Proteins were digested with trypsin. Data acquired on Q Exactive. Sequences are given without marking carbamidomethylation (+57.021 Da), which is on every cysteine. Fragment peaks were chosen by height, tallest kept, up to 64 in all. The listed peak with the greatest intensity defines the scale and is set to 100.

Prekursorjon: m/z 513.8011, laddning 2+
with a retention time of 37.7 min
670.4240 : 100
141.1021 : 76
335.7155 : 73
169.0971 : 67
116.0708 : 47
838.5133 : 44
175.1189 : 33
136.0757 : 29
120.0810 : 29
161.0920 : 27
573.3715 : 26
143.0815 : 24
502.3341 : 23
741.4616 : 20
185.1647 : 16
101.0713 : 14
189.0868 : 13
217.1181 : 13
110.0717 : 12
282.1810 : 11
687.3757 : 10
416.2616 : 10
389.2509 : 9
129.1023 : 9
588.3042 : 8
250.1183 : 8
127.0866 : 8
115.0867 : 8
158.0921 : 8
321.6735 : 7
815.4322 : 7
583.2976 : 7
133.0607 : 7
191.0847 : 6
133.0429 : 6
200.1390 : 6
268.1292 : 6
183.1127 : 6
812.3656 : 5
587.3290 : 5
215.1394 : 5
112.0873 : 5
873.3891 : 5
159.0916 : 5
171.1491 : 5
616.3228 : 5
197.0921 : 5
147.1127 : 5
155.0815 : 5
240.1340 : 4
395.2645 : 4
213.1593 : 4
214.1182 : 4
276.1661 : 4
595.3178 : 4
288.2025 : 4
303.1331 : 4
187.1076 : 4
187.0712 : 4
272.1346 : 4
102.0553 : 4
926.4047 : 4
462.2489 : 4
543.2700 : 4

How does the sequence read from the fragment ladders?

Precursor record: m/z 513.8011 | charge 2+ | neutral mass 1025.588 Da.

Starting from water plus a proton (19.018), the y series reads from the C-terminus:
y1 175.1189: +156.1011 = R
y2 276.1661: +101.0472 = T
y3 389.2509: +113.0848 = L/I
y4 502.3341: +113.0832 = L/I
y5 573.3715: +71.0374 = A
y6 670.4240: +97.0525 = P
y7 741.4616: +71.0376 = A
y8 838.5133: +97.0517 = P
Intact peptide (MH+) less the final y ion: 188.08 = possibly G + M, or S + T (order not shown)

That gives (188.08 Da)PAPALLTR; these steps do not settle the rest. L stands for leucine or isoleucine, which have the same mass.

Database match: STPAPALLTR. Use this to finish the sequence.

The gap of 188.08 is ST, calculated 188.080.
Its calculated mass is 1025.587 Da, and the precursor gives 1025.588.

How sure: 99%
Annotated peaks:
| m/z | ion |
|---|---|
| 112.0873 | immonium R-NH3 |
| 141.1021 | internal PA-CO |
| 158.0921 | y1-NH3 |
| 161.0920 | a2 |
| 169.0971 | internal PA |
| 175.1189 | y1 |
| 189.0868 | b2 |
| 215.1394 | internal LT |
| 240.1340 | internal APA |
| 268.1292 | b3-H2O |
| 276.1661 | y2 |
| 282.1810 | internal PAL |
| 335.7155 | y6(2+) |
| 389.2509 | y3 |
| 395.2645 | internal PALL |
| 502.3341 | y4 |
| 573.3715 | y5 |
| 670.4240 | y6 |
| 741.4616 | y7 |
| 838.5133 | y8 |